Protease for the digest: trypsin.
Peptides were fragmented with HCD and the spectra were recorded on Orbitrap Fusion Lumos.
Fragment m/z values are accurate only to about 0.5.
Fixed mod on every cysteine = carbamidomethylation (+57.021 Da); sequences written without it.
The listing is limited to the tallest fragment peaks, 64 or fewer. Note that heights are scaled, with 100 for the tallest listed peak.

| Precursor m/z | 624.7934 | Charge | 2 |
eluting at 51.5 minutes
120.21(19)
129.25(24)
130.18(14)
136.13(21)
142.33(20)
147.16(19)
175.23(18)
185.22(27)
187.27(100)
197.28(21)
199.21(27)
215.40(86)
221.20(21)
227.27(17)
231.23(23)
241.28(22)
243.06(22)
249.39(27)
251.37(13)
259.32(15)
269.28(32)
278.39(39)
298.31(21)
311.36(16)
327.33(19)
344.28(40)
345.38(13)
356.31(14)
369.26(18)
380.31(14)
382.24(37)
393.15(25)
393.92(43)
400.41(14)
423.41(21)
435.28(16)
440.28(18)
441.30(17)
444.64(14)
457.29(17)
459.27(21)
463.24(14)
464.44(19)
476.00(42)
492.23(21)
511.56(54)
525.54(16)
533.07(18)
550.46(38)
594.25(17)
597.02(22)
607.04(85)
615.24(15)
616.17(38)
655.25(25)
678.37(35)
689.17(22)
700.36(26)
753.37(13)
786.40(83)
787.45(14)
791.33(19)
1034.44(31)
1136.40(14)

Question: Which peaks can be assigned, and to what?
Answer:
immonium Y 136.13
y1 147.16
a2 187.27
b2 215.40
y2 278.39
b3-H2O 298.31
y3 393.15
y4 492.23
b5 594.25
precursor-H2O++ 616.17
y5 655.25
y8 1034.44

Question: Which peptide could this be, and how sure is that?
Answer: ITTDYYVDMK (near certain, 99%)

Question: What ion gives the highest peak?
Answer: m/z 187.27, ion a2, the first 2 residues (IT), charge 1+, minus CO.